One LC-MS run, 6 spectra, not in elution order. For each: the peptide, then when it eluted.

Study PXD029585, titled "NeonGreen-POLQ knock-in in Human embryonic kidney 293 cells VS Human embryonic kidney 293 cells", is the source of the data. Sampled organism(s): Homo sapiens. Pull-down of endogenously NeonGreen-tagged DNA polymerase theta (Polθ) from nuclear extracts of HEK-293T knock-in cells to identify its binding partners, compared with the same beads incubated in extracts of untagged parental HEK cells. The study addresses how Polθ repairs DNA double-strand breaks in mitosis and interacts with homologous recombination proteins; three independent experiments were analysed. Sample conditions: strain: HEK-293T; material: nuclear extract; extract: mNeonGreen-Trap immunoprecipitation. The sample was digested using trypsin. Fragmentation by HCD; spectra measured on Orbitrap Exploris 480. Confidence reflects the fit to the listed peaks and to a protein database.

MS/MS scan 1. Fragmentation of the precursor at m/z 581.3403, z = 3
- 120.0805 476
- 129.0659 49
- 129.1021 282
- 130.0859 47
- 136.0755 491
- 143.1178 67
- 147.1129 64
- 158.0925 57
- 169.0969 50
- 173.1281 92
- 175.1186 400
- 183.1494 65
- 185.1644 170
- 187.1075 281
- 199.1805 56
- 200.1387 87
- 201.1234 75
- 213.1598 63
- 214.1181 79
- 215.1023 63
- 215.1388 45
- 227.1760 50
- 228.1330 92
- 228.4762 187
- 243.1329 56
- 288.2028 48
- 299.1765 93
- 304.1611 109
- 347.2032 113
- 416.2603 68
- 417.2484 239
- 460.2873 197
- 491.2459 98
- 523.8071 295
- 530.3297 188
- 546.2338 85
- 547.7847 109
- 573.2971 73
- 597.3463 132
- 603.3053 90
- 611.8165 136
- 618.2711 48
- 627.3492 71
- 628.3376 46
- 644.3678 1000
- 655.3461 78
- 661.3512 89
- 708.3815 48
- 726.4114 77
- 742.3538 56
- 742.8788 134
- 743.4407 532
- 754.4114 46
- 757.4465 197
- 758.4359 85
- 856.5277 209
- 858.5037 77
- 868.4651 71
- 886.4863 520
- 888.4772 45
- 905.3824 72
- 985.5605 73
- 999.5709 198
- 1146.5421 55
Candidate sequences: {"KIVTSDLEIVNILER": "99%"}
Assignments:
  158.0925 y1-NH3
  173.1281 internal VT-CO
  175.1186 y1
  185.1644 internal IV-CO
  199.1805 internal IL-CO
  200.1387 internal NI-CO
  201.1234 internal VT
  213.1598 internal IV
  214.1181 internal VN
  215.1388 internal LE-CO
  227.1760 internal IL
  228.1330 internal NI
  243.1329 internal LE
  304.1611 y2
  417.2484 y3
  530.3297 y4
  627.3492 y5-NH3
  644.3678 b6
  726.4114 y6-NH3
  743.4407 y6
  757.4465 b7
  856.5277 y7
  886.4863 b8
  985.5605 y8
  999.5709 b9
RT: 75.3 min

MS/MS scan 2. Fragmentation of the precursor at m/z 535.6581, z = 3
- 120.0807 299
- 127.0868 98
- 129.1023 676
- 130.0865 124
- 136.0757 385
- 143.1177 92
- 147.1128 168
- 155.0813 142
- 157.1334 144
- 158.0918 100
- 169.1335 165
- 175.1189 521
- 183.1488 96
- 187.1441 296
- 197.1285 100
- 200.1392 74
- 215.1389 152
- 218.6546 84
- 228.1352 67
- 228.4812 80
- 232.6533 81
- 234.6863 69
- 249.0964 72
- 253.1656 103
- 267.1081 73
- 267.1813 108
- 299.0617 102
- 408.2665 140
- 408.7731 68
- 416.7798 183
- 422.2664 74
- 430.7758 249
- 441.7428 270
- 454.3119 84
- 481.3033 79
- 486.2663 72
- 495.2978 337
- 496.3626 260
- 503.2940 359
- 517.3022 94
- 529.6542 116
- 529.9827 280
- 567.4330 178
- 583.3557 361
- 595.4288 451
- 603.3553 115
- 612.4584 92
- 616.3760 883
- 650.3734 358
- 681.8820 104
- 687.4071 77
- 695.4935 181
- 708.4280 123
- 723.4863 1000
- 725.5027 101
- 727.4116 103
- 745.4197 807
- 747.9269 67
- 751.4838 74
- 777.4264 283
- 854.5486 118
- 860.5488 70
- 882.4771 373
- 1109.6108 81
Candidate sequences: {"LRLLVQHEINTLR": "99%"}
Assignments:
  127.0868 b2-NH3^2
  158.0918 y1-NH3
  175.1189 y1
  187.1441 internal TL-CO
  197.1285 internal TL-H2O
  200.1392 internal VQ-CO
  215.1389 internal TL
  228.1352 internal VQ
  249.0964 internal HE-H2O
  253.1656 b2-NH3
  267.1081 internal HE
  422.2664 b7-NH3^2
  430.7758 b7^2
  441.7428 y7^2
  486.2663 y4-NH3
  495.2978 b8^2
  496.3626 b4
  503.2940 y4
  529.6542 prec-H2O^3
  529.9827 prec-NH3^3
  567.4330 a5
  595.4288 b5
  616.3760 y5
  650.3734 b11-H2O^2
  695.4935 a6
  723.4863 b6
  727.4116 y6-H2O
  745.4197 y6
  860.5488 b7
  882.4771 y7
  1109.6108 y9
RT: 47.4 min

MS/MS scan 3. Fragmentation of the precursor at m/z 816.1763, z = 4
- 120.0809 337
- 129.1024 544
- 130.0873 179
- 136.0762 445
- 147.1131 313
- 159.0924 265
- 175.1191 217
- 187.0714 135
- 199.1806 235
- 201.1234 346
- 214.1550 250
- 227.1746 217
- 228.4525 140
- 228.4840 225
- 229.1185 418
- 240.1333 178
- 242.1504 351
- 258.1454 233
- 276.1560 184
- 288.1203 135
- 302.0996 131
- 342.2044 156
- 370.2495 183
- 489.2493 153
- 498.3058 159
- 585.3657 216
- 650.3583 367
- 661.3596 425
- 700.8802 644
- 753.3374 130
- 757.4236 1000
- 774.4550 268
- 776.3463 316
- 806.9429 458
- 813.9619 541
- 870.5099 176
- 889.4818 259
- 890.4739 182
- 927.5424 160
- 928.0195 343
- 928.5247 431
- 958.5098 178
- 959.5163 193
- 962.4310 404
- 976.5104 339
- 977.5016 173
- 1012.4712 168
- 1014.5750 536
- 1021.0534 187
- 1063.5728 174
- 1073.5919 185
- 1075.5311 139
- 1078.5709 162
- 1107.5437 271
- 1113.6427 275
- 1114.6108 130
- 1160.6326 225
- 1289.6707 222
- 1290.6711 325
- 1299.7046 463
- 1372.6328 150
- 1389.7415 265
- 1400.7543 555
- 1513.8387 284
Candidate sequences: {"KQIQYLDSMNGEDLLLTGEVSWRPLVEK": "99%"}
Assignments:
  120.0809 b2-H2O^2
  129.1024 y1-H2O
  130.0873 y1-NH3
  136.0762 immonium Y
  147.1131 y1
  159.0924 immonium W
  187.0714 internal GE
  199.1806 internal LL-CO
  201.1234 internal LD-CO
  214.1550 internal QI-CO
  227.1746 internal LL
  229.1185 internal LD
  240.1333 b2-NH3
  242.1504 internal QI
  258.1454 y2-H2O
  276.1560 y2
  288.1203 internal TGE
  302.0996 internal GED
  342.2044 internal DLL
  370.2495 b3
  498.3058 b4
  585.3657 y5
  650.3583 y11^2
  700.8802 y12^2
  753.3374 b13-NH3^2
  757.4236 y13^2
  774.4550 b6
  813.9619 y14^2
  870.5099 y15^2
  889.4818 b7
  927.5424 y7
  928.0195 y16^2
  928.5247 y16^2 13C
  958.5098 b8-H2O
  959.5163 b8-H2O 13C
  976.5104 b8
  1014.5750 y8
  1021.0534 y18^2
  1107.5437 b9
  1113.6427 y9
  1299.7046 y11
  1400.7543 y12
  1513.8387 y13
RT: 82.3 min

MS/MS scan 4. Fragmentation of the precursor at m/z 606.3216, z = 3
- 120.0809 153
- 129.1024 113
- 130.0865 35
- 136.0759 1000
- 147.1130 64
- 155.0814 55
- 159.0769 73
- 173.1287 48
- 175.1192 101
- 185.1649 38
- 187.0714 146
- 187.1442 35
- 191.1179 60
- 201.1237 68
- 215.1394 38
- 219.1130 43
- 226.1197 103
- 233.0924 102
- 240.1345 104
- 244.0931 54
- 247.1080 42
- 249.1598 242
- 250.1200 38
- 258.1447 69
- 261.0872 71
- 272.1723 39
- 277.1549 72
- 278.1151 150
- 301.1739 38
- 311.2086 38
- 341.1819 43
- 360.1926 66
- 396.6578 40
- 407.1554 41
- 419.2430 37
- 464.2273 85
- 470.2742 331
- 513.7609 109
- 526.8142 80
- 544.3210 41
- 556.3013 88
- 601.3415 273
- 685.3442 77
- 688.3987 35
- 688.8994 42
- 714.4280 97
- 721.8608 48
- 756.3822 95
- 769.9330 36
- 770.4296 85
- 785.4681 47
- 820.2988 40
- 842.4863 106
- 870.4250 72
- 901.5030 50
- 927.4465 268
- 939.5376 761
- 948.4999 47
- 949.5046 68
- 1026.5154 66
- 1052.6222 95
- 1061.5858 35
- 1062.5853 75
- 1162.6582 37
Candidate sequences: {"YNETGSILPGAIGGSKPR": "99%"}
Assignments:
  136.0759 immonium Y
  155.0814 internal PG
  159.0769 internal TG
  173.1287 internal SI-CO
  175.1192 y1
  201.1237 internal SI
  226.1197 internal PGA
  240.1345 internal GSI-H2O
  244.0931 internal NE
  250.1200 a2
  258.1447 internal GSI
  261.0872 b2-NH3
  272.1723 y2
  278.1151 b2
  301.1739 y6^2
  407.1554 b3
  470.2742 y10^2
  526.8142 y11^2
  544.3210 y5
  601.3415 y6
  714.4280 y7
  770.4296 y16^2
  785.4681 y8
  842.4863 y9
  939.5376 y10
  1052.6222 y11
RT: 48.5 min

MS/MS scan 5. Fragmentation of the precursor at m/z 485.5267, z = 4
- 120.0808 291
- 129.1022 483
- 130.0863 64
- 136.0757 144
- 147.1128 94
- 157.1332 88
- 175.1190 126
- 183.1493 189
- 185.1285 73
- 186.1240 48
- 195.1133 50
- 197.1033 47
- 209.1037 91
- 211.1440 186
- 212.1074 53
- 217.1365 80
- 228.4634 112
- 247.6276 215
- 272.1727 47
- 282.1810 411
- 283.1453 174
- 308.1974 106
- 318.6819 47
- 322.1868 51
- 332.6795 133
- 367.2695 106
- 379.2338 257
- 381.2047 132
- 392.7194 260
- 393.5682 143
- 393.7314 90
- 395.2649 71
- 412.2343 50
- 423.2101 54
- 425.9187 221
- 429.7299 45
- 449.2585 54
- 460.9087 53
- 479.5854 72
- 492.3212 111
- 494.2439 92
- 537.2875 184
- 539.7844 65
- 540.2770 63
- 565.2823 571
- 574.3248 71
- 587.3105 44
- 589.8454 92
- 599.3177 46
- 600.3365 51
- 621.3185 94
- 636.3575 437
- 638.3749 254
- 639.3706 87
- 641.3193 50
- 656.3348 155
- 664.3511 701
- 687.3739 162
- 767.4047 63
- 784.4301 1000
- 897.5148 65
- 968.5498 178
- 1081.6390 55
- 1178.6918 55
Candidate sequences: {"RHEAAVPPLAIPSARPEK": "99%"}
Assignments:
  129.1022 y1-H2O
  130.0863 y1-NH3
  147.1128 y1
  157.1332 internal LA-CO
  183.1493 internal PL-CO
  185.1285 internal LA
  195.1133 internal PP
  211.1440 internal PL
  212.1074 b3^2
  247.6276 b4^2
  282.1810 internal PLA
  283.1453 b5^2
  308.1974 internal PPL
  332.6795 b6^2
  379.2338 internal PPLA
  381.2047 b7^2
  392.7194 y7^2
  393.5682 y11^3
  395.2649 internal PLAI
  412.2343 y16^4
  423.2101 b3
  425.9187 y12^3
  429.7299 b8^2
  449.2585 y8^2
  492.3212 internal PPLAI
  494.2439 b4
  537.2875 a5
  565.2823 b5
  589.8454 y11^2
  636.3575 a6
  638.3749 y12^2
  664.3511 b6
  687.3739 y6
  767.4047 y7-NH3
  784.4301 y7
  897.5148 y8
  968.5498 y9
  1081.6390 y10
  1178.6918 y11
RT: 37.8 min

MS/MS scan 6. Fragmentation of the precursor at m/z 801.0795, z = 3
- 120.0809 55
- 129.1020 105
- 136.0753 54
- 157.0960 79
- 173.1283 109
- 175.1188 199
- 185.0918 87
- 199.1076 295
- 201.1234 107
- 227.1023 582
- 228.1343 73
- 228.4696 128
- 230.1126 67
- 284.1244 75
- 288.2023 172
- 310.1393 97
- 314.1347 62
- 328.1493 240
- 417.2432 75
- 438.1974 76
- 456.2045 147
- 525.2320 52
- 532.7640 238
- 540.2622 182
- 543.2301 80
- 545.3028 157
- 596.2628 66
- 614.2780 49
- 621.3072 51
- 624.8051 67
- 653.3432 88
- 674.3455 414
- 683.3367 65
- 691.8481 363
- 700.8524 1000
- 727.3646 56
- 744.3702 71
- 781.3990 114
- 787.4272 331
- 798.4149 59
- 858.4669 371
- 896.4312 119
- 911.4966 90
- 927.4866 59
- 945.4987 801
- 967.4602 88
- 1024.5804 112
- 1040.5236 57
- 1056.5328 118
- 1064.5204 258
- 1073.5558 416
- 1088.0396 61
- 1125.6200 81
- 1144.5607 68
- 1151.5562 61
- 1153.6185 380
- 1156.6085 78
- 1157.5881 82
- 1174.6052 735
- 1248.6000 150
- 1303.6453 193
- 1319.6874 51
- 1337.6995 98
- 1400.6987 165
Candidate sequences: {"INAVERDLLEPSPADQLGNGHR": "99%"}
Assignments:
  175.1188 y1
  228.1343 b2
  284.1244 internal PAD
  314.1347 internal EPS
  532.7640 y10^2
  540.2622 y5
  596.2628 internal PSPADQ
  624.8051 y12^2
  653.3432 y6
  781.3990 y7
  798.4149 b7
  896.4312 y8
  911.4966 b8
  967.4602 y9
  1024.5804 b9
  1064.5204 y10
  1125.6200 a10
  1144.5607 y21^2
  1151.5562 y11
  1153.6185 b10
  1248.6000 y12
  1319.6874 b12-H2O
  1337.6995 b12
RT: 53.2 min